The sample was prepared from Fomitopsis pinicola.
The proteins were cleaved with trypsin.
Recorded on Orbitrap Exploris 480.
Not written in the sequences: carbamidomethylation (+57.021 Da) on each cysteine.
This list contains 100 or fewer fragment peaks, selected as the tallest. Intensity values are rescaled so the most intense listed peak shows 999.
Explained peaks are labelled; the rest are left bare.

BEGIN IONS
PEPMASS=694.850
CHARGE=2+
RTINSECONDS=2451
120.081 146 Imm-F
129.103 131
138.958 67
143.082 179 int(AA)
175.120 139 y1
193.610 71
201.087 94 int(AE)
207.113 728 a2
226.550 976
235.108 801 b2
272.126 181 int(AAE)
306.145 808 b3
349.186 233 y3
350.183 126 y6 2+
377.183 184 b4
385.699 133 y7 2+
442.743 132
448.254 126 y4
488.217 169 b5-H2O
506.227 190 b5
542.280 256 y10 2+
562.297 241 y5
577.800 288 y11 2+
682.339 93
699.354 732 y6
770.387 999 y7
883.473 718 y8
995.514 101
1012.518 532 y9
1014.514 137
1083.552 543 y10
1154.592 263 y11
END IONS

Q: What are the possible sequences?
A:
1. SFAAEIAHNVSSR (confidence 99%)